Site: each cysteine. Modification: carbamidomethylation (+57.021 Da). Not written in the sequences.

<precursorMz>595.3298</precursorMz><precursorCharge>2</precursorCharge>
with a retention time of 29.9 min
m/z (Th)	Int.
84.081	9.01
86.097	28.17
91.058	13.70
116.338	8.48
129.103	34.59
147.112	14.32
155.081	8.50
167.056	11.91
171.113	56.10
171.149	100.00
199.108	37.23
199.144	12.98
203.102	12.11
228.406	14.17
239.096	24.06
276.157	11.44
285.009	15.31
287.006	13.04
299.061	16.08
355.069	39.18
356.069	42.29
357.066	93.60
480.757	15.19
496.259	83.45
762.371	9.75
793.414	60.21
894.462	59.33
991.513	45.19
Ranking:
#1 VVPTSSVMLEK: confident, 99%
Modified residues: none | Precursor error: +2.2 ppm | Intensity explained: 62% | Bond coverage: 5 of 10 | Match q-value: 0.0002 | Protein match: Glutamine--fructose-6-phosphate aminotransferase [isomerizing] (glmS, Q9ABV2) | Measured neutral mass: 1188.645 Da
Peak labels: 84.08 -> immonium K-NH3, 86.10 -> immonium L/I, 129.10 -> y1-H2O, 147.11 -> y1, 171.11 -> int(PT-CO), 171.15 -> a2, 199.11 -> int(PT), 199.14 -> b2, 276.16 -> y2, 496.26 -> y9 2+, 793.41 -> y7, 894.46 -> y8, 991.51 -> y9

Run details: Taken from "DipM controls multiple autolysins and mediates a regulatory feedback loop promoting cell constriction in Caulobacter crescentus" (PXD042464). Sample origin: Caulobacter vibrioides. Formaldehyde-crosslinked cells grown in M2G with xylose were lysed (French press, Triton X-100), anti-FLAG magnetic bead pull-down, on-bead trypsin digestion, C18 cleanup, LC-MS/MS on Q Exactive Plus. The sample: strain: NA1000 derivative; material: cells; extract: anti-FLAG co-immunoprecipitation after formaldehyde crosslinking. Digest: trypsin. Spectra from Q Exactive Plus, fragmentation method HCD.